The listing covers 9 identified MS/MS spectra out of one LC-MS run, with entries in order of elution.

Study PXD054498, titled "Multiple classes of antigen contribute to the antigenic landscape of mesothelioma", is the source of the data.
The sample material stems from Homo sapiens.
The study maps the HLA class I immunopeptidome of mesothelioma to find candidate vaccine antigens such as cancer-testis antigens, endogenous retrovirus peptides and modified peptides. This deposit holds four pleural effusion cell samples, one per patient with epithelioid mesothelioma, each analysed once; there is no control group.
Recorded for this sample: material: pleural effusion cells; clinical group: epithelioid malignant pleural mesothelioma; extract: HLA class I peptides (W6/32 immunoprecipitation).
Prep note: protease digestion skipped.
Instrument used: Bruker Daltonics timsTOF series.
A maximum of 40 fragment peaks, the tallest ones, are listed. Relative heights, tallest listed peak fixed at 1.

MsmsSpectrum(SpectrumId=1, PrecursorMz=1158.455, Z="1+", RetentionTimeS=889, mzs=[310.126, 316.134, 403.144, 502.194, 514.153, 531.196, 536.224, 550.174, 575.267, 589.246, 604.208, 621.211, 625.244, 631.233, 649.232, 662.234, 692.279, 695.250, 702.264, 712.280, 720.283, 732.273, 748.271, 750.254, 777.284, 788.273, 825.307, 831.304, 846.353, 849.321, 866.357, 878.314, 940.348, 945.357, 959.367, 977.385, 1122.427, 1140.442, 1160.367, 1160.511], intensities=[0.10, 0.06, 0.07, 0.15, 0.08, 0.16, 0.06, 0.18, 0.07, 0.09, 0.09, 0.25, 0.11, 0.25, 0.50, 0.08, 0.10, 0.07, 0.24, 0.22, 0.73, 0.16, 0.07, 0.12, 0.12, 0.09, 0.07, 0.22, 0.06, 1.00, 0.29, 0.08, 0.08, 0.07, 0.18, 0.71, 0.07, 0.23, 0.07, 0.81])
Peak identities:
625.24	y5
712.28	y6
649.23	b6
720.28	b7
849.32	b8
977.39	b9
695.25	y6-17
825.31	y7-18
940.35	y8-18
631.23	b6-18
702.26	b7-18
831.30	b8-18
959.37	b9-18
692.28	a7
1140.44	parent-18
403.14	SDAE internal
Best hit: VTDMSDAEQY, high, 99%
Formula: C47H71N11O21S
Cleavages seen: 6 of 9
Taxon: Homo sapiens
Residues the ladder does not order: V1-M4

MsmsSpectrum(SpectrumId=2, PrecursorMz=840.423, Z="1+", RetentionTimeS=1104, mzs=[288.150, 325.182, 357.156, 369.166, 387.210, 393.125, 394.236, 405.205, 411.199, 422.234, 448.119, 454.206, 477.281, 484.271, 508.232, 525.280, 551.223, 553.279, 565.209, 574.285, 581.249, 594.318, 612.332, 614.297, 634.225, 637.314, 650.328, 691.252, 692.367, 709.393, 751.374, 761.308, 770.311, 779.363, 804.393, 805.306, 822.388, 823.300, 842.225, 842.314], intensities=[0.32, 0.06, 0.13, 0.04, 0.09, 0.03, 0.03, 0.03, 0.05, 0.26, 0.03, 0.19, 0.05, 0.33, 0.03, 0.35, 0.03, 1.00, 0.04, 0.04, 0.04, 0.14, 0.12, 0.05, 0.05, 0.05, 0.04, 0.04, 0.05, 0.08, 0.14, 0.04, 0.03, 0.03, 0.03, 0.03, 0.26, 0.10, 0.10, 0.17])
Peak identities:
288.15	y3
387.21	y4
484.27	y5
612.33	y6
709.39	y7
357.16	b3
454.21	b4
553.28	b5
650.33	b6
751.37	b7
594.32	y6-18
692.37	y7-17
525.28	a5
325.18	QPV internal
422.23	PQPV internal
Best hit: MPQPVPTA, high, 99%
Formula: C37H61N9O11S
Cleavages seen: 7 of 7
Taxon: Homo sapiens
Residues the ladder does not order: none

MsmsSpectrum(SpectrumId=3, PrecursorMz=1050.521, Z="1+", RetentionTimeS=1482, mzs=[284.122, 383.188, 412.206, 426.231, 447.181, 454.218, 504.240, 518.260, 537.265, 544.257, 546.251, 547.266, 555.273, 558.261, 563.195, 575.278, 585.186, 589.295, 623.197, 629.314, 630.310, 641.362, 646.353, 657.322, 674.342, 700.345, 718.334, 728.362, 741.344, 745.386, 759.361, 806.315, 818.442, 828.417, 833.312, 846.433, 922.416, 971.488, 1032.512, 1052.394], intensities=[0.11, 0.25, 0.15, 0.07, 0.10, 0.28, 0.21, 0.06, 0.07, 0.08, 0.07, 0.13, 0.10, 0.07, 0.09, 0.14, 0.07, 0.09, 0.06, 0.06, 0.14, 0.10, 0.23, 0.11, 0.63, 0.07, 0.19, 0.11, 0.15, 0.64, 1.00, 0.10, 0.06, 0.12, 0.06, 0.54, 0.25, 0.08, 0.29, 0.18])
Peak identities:
547.27	y5
759.36	y7
922.42	y8
504.24	b4
575.28	b5
674.34	b6
745.39	b7
846.43	b8
741.34	y7-18
558.26	b5-17
657.32	b6-17
728.36	b7-17
828.42	b8-18
646.35	a6
818.44	a8
1032.51	parent-18
284.12	PDA internal
383.19	PDAV internal
447.18	YPDA internal
454.22	PDAVA internal
555.27	PDAVAT internal
Best hit: KYPDAVATW, high, 99%
Formula: C50H71N11O14
Cleavages seen: 7 of 8
Taxon: Homo sapiens
Residues the ladder does not order: P3-D4

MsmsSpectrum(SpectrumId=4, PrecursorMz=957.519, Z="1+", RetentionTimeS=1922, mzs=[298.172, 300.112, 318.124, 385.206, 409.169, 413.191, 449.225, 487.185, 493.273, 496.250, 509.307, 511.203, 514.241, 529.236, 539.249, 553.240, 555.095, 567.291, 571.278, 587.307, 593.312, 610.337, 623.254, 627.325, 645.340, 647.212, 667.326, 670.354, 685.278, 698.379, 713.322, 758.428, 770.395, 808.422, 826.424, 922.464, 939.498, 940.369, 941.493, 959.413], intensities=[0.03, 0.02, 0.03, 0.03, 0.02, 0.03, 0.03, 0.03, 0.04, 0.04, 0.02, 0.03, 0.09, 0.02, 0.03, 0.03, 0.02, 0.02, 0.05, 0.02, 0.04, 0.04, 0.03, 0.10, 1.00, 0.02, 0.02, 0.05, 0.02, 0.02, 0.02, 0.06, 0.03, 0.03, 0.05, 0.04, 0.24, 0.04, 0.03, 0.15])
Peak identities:
449.23	y4
645.34	y6
758.43	y7
509.31	b5
826.42	b8
627.33	y6-18
808.42	b8-18
939.50	parent-18
298.17	PVT internal
300.11	TSE-18 internal
318.12	TSE internal
385.21	PVTS internal
514.24	PVTSE internal
Best hit: QAIPVTSEL, high, 98%
Formula: C42H72N10O15
Cleavages seen: 4 of 8
Taxon: Homo sapiens
Residues the ladder does not order: Q1-A2, P4-V5, T6-E8

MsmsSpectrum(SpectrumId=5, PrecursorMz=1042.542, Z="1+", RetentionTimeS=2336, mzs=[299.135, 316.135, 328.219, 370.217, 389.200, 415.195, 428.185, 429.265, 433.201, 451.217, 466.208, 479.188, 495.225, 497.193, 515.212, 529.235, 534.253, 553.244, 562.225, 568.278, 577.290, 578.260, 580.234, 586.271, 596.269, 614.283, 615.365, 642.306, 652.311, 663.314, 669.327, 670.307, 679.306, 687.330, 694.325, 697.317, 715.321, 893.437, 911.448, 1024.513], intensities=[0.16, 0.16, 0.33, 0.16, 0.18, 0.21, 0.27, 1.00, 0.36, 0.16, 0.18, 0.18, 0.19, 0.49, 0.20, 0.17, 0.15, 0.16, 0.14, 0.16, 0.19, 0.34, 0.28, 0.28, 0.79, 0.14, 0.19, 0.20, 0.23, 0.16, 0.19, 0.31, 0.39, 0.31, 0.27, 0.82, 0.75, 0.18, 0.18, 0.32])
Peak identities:
328.22	y3
429.27	y4
615.37	y6
428.19	b3
515.21	b4
614.28	b5
715.32	b6
911.45	b8
497.19	b4-18
596.27	b5-18
697.32	b6-18
893.44	b8-18
299.14	a2
687.33	a6
1024.51	parent-18
389.20	TSVT internal
451.22	YTSV internal
Best hit: YYTSVTPVL, high, 99%
Formula: C50H75N9O15
Cleavages seen: 5 of 8
Taxon: Homo sapiens
Residues the ladder does not order: Y1-T3, P7-V8

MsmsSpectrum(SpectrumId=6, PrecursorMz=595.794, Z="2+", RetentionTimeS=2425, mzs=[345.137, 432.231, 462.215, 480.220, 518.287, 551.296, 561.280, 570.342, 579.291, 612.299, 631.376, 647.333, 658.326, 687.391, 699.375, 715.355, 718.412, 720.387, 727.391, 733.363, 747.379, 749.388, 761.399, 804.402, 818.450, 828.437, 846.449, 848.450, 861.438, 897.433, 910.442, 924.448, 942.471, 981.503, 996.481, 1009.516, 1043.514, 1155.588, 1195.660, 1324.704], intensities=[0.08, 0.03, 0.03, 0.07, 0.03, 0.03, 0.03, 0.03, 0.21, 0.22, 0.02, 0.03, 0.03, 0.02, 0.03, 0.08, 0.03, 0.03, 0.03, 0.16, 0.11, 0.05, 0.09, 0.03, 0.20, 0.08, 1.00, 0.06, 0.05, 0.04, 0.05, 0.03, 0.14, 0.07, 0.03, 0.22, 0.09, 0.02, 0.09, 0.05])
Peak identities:
345.14	y2
612.30	y5
942.47	y8
1043.51	y9
480.22	b4
579.29	b5
733.36	b7
846.45	b8
1009.52	b9
462.22	b4-18
561.28	b5-18
658.33	b6-18
715.36	b7-18
828.44	b8-18
551.30	a5
818.45	a8
981.50	a9
432.23	TCKV internal
Best hit: FTCKVPGLYY, high, 99%
Formula: C58H83N11O14S
Cleavages seen: 7 of 9
Residues the ladder does not order: C3-K4, P6-G7

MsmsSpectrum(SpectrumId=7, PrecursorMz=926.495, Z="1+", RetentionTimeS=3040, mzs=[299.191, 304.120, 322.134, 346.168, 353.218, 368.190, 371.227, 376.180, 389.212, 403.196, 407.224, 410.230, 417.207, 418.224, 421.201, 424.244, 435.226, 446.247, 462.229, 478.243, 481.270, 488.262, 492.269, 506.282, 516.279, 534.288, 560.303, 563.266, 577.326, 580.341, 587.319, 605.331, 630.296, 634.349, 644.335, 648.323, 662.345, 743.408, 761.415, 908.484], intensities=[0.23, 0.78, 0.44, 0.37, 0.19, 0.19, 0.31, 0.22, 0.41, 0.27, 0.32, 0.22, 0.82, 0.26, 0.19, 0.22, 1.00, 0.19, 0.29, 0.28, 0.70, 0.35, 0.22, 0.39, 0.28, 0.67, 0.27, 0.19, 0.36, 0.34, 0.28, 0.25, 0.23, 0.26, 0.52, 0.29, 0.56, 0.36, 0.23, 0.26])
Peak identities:
492.27	y5
322.13	b3
435.23	b4
534.29	b5
605.33	b6
662.35	b7
761.42	b8
417.21	b4-18
516.28	b5-18
587.32	b6-18
644.34	b7-18
743.41	b8-18
407.22	a4
577.33	a6
634.35	a7
908.48	parent-18
371.23	SIVA internal
Best hit: AYSIVAGVF, high, 99%
Formula: C45H67N9O12
Cleavages seen: 6 of 8
Taxon: Homo sapiens
Residues the ladder does not order: A1-S3

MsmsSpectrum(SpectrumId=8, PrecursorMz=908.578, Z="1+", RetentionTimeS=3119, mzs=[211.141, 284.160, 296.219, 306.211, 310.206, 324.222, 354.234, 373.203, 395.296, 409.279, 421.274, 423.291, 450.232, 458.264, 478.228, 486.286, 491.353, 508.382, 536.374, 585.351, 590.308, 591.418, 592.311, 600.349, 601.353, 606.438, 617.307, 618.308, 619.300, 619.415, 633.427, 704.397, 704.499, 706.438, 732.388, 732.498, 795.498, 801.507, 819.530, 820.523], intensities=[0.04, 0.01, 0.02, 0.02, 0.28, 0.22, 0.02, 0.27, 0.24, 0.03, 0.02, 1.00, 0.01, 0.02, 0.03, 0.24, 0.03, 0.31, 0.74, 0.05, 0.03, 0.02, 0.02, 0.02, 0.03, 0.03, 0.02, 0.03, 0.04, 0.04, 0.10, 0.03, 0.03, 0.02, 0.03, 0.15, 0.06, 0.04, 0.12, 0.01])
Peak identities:
373.20	y4
486.29	y5
585.35	y6
795.50	y8
211.14	b2
324.22	b3
423.29	b4
536.37	b5
633.43	b6
732.50	b7
819.53	b8
801.51	b8-18
395.30	a4
508.38	a5
704.50	a7
284.16	PVS internal
310.21	PIV internal
409.28	VLPV internal
619.42	PIVLPV internal
820.52	b8 M+1
Best hit: IPIVLPVSA, high, 99%
Formula: C44H77N9O11
Cleavages seen: 8 of 8
Taxon: Homo sapiens
Residues the ladder does not order: none

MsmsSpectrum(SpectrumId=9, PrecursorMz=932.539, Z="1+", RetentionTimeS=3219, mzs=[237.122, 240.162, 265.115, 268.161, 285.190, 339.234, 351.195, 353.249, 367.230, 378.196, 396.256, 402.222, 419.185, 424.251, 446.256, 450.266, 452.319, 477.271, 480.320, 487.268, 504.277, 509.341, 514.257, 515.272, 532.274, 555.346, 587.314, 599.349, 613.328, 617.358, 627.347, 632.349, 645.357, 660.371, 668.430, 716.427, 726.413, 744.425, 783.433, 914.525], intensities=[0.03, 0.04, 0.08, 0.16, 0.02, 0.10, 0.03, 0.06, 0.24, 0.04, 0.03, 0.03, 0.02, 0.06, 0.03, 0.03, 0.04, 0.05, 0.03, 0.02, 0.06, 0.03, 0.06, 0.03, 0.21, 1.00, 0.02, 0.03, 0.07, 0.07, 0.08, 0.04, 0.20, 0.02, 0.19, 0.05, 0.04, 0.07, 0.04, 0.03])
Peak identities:
555.35	y6
668.43	y7
265.12	b2
378.20	b3
532.27	b5
645.36	b6
744.43	b7
627.35	b6-18
726.41	b7-18
783.43	b8-18
237.12	a2
504.28	a5
617.36	a6
716.43	a7
914.53	parent-18
268.16	LPG internal
367.23	PGIV internal
424.25	PGIVG internal
Best hit: TYLPGIVGL, high, 99%
Formula: C45H73N9O12
Cleavages seen: 5 of 8
Taxon: Homo sapiens
Residues the ladder does not order: T1-Y2, P4-G5, G8-L9